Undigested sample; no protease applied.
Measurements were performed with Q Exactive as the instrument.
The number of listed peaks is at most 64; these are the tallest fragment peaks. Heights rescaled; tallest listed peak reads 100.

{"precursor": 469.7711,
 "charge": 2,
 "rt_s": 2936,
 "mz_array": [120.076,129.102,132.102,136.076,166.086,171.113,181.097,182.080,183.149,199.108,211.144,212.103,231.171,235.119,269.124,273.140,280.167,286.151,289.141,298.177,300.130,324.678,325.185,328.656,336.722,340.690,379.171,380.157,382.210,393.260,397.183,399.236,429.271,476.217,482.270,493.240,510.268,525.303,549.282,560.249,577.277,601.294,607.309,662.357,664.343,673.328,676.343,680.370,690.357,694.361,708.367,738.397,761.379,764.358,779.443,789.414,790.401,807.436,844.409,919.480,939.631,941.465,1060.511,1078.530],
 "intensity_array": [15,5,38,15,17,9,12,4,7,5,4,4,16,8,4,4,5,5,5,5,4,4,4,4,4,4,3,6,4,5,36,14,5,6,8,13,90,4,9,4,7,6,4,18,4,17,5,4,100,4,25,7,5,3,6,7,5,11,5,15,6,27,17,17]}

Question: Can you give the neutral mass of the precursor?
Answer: Applying (m/z − 1.00728) × 2 yields 937.528 Da.

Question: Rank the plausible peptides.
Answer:
- LPNGQPTVL: 99%

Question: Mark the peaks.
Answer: 132.102 [y1] | 171.113 [int PT-CO] | 181.097 [int PT-H2O] | 183.149 [a2] | 199.108 [int PT] | 211.144 [b2] | 212.103 [int PN] | 231.171 [y2] | 269.124 [int PNG] | 280.167 [int PTV-H2O] | 298.177 [int PTV] | 300.130 [int NGQ] | 325.185 [b3] | 382.210 [b4] | 397.183 [int PNGQ] | 429.271 [y4] | 482.270 [a5] | 493.240 [b5-NH3] | 510.268 [b5] | 680.370 [a7] | 690.357 [b7-H2O] | 708.367 [b7] | 779.443 [a8] | 807.436 [b8]